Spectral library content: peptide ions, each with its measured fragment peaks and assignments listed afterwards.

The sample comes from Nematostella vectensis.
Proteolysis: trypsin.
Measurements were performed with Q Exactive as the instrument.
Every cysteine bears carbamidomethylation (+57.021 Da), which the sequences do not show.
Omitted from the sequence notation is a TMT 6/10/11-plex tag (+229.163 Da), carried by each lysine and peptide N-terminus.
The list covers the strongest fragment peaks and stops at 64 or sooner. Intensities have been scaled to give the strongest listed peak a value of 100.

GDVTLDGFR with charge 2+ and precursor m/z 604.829
102.055	2	?
110.071	11	?
112.087	7	immonium R-NH3
115.087	4	?
116.071	5	?
120.081	30	immonium F
136.075	5	?
157.108	2	y1-H2O+
158.092	19	y1-NH3+
159.065	2	?
175.119	47	y1+
176.159	3	?
177.102	9	internal GF-CO
188.159	4	?
190.097	3	?
205.097	5	internal GF
229.118	2	internal LD
230.170	19	intact tag
259.196	2	a1+
287.191	4	b1+
301.671	2	?
304.218	2	?
305.160	6	y2-NH3+
322.187	2	y2+
330.233	3	?
344.172	7	?
349.208	2	?
360.164	5	?
362.182	7	y3-NH3+
376.275	3	?
379.208	100	y3+
402.218	29	b2+
430.240	4	?
458.281	4	?
473.291	3	a3+
477.208	6	y4-NH3+
489.360	2	?
494.235	2	y4+
501.286	14	b3+
543.325	2	?
558.307	3	?
574.339	2	a4+
582.813	3	?
584.322	5	b4-H2O+
595.820	5	p-H2O++
602.334	21	b4+
607.317	2	y5+
621.342	2	?
687.422	4	a5+
708.366	3	y6+
715.417	10	b5+
732.443	2	?
758.457	2	?
786.417	2	?
807.434	19	y7+
830.444	41	b6+
887.466	18	b7+
922.456	2	y8+
979.481	5	?
1006.541	4	?
1007.486	2	?
1033.497	6	?
1050.519	11	?
1051.516	49	?
Confidence: 99%

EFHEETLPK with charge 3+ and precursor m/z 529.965
102.055	11	immonium E
110.071	34	immonium H
120.080	1	immonium F
175.118	2	?
176.159	1	?
187.143	2	?
213.086	2	internal ET-H2O
230.169	15	intact tag
231.097	2	internal ET
241.081	3	internal EE-H2O
259.091	2	internal EE
285.133	1	internal FH
307.673	1	?
315.201	1	?
318.211	2	?
321.671	2	?
324.117	3	?
331.216	2	a1+
342.128	4	internal EET-H2O
359.211	10	b1+
360.139	2	internal EET
376.274	18	y1+
386.192	1	?
450.713	1	?
472.324	3	?
473.327	100	y2+
478.284	4	a2+
492.232	1	?
505.276	1	?
506.279	23	b2+
586.410	4	y3+
599.347	1	?
615.342	37	y8++
643.337	53	b3+
687.458	4	y4+
694.322	1	?
744.385	10	a4+
772.379	36	b4+
816.499	2	y5+
855.415	2	?
873.427	8	a5+
883.411	2	b5-H2O+
901.422	35	b5+
956.463	3	?
966.448	4	?
974.474	3	a6+
984.458	34	b6-H2O+
1002.468	12	b6+
1069.546	1	?
Confidence: 99%

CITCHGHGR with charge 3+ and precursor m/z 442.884
110.071	100	immonium H
112.087	4	immonium R-NH3
113.071	2	?
116.016	5	?
119.081	2	?
133.043	25	immonium C(cam)
158.092	4	y1-NH3+
167.092	5	internal HG-CO
175.119	15	y1+
176.159	2	?
178.061	2	?
181.606	2	?
195.087	19	internal HG
203.048	3	?
230.170	10	intact tag
232.075	2	?
232.140	12	y2+
233.071	4	?
234.098	2	?
246.126	2	?
248.180	2	?
252.108	2	internal GHG
253.075	2	?
270.101	2	internal CH-CO
298.096	2	internal CH
309.166	2	?
314.135	3	?
331.151	4	?
352.172	3	y3-NH3+
362.205	6	a1+
369.199	21	y3+
374.157	4	?
384.280	3	?
391.183	6	?
407.226	3	?
409.193	5	y4-NH3+
412.275	2	?
426.220	55	y4+
436.879	2	p-H2O+++
451.214	2	b5++
475.289	21	a2+
503.284	18	b2+
545.269	2	?
546.251	2	y5-NH3+
560.305	4	?
563.278	34	y5+
576.337	2	a3+
586.320	13	b3-H2O+
597.261	2	?
604.331	30	b3+
621.357	2	?
673.352	6	?
692.341	2	?
706.283	2	y6-NH3+
723.309	9	y6+
736.367	13	a4+
746.351	3	b4-H2O+
764.362	13	b4+
824.356	7	y7+
873.425	7	?
937.440	2	y8+
958.442	3	b6+
1067.508	2	?
1168.585	31	?
Confidence: 99%

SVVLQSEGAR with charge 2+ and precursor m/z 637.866
101.071	11	immonium Q
102.055	5	immonium E
112.087	12	immonium R-NH3
114.066	3	?
115.086	6	?
116.070	5	?
140.047	3	?
158.092	21	y1-NH3+
175.118	57	y1+
176.159	8	?
188.159	9	?
229.129	7	y2-NH3+
230.169	53	intact tag
242.149	4	internal LQ
268.139	3	?
274.102	4	internal SEG
286.150	16	y3-NH3+
289.206	9	a1+
303.176	46	y3+
314.714	5	?
317.201	31	b1+
333.214	4	?
345.139	3	internal QSE
361.209	7	?
378.743	3	?
388.274	12	a2+
398.259	3	b2-H2O+
413.253	4	?
416.269	33	b2+
422.259	3	?
432.218	3	y4+
487.343	6	a3+
489.267	13	?
502.224	4	y5-NH3+
515.337	49	b3+
519.250	8	y5+
586.319	4	?
605.818	6	?
616.853	6	?
622.859	8	?
628.420	33	b4+
630.281	4	y6-NH3+
645.447	4	?
647.308	9	y6+
728.485	3	a5+
756.478	27	b5+
760.391	19	y7+
818.461	3	?
825.499	4	b6-H2O+
843.510	12	b6+
859.459	24	y8+
915.512	7	?
932.539	4	?
944.558	3	a7+
954.541	5	b7-H2O+
958.527	19	y9+
972.552	13	b7+
1029.574	9	b8+
1045.559	25	?
1072.615	3	?
1099.578	9	?
1116.597	30	?
1117.595	100	?
1256.711	23	?
Confidence: 99%